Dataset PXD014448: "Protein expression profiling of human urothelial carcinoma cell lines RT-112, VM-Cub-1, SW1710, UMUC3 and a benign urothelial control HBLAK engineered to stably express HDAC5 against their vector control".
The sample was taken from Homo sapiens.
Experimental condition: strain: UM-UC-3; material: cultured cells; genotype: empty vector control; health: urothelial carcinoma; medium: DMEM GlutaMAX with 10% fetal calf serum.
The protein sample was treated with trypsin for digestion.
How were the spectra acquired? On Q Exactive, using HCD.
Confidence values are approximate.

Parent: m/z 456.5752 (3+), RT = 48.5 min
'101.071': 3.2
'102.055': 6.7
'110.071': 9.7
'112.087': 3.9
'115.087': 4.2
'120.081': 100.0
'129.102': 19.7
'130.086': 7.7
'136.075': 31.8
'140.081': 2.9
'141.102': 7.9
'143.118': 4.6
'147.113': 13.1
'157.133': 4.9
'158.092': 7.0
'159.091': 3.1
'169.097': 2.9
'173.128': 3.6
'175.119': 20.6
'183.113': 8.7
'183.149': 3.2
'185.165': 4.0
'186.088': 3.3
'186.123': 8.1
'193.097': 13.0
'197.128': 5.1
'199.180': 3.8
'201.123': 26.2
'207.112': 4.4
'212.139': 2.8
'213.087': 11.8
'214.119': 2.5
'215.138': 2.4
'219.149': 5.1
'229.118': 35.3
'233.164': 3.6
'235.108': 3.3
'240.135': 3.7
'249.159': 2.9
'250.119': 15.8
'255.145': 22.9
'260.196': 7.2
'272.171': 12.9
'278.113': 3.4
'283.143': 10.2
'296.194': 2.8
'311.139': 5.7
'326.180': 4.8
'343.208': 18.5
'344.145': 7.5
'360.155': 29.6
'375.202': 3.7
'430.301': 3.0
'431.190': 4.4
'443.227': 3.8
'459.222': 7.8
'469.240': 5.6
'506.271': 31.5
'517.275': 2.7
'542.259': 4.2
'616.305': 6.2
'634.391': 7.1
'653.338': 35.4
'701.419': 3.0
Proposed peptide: (cam)-KAPDFVFYAPR
Confidence: 0.80
Other possibilities: K(cam)APDFVFYAPR - 0.05
Interpreted peaks, assuming the first:
* 112.087 = immonium R-NH3
* 120.081 = b2-H2O++
* 136.075 = immonium Y
* 158.092 = y1-NH3
* 169.097 = b3-NH3++
* 175.119 = y1
* 186.123 = b1
* 207.112 = internal-YA-CO
* 213.087 = internal-PD
* 235.108 = internal-YA
* 240.135 = b2-NH3
* 255.145 = y2-NH3
* 272.171 = y2
* 283.143 = internal-FY-CO
* 311.139 = internal-FY
* 326.180 = y3-NH3
* 343.208 = y3
* 360.155 = internal-PDF
* 431.190 = internal-APDF
* 459.222 = internal-PDFV
* 469.240 = b4
* 506.271 = y4
* 616.305 = b5
* 653.338 = y5